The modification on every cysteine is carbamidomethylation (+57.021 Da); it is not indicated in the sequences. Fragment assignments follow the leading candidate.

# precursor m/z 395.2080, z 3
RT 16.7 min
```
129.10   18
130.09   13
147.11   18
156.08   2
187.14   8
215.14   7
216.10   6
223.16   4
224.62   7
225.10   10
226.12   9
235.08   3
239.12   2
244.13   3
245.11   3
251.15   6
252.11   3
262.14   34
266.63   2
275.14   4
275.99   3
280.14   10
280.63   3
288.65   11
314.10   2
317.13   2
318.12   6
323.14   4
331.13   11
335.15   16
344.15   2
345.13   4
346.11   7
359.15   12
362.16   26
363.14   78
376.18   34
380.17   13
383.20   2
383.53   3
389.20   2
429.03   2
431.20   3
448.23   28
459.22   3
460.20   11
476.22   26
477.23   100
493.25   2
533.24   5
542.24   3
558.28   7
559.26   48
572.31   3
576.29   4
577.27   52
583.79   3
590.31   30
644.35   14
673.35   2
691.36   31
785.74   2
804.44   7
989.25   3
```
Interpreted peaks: y1 +K (147.11); y2 +D (262.14); y3 +N (376.18); y4 +T (477.23); y4(2+) (239.12); y5 +I (590.31); y6 +T (691.36); y7 +I (804.44); b3 +QNH (380.17); b4 +I (493.25); y1-H2O (129.10); y1-NH3 (130.09); y2-H2O (244.13); y2-NH3 (245.11); y3-NH3 (359.15); y4-H2O (459.22); y4-NH3 (460.20); y5-H2O (572.31); y6-H2O (673.35); b2-H2O (225.10); b3-H2O (362.16); b3-NH3 (363.14); b4-NH3 (476.22); b5-H2O (576.29); b5-NH3 (577.27); b5-H2O(2+) (288.65); parent-H2O(3+) (389.20); int IT-CO (187.14); int IT (215.14); int TN (216.10); int HI-CO (223.16); int HI (251.15); int NH (252.11); int TND (331.13)
Best hit: QNHITITNDK (0.99)
Modified residues: none; Calculated mass: 1182.5993 Da; Precursor error: +2.4 ppm; Share of listed intensity explained: 74%; Bonds covered: 7 of 9; Observed mass: 1182.602 Da; Residues the ladder does not order: Q1-H3

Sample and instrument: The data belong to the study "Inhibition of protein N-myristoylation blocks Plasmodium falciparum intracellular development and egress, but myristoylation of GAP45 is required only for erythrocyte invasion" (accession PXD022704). Biological source: Plasmodium falciparum 3D7. The study tests how inhibiting N-myristoyltransferase with IMP-1002 during schizogony affects protein myristoylation in synchronized blood-stage Plasmodium falciparum. Parasites were metabolically labelled with the myristic acid analogue YnMyr for 11 hours (34 to 45 hours post-invasion) in the presence of IMP-1002 or DMSO. Labelled proteins were click-tagged, enriched on neutravidin and quantified label-free, with 3 biological replicates each injected 3 times. Sample details: strain: 3D7; material: schizont-stage parasites (saponin-lysed infected erythrocytes); treatment: vehicle (DMSO); time: 11 hours labelling, 34 to 45 hours post-invasion; medium: RPMI 1640 with Albumax II; extract: YnMyr-labelled proteins, neutravidin enriched. Proteins were subjected to digestion with trypsin. Source instrument: Q Exactive.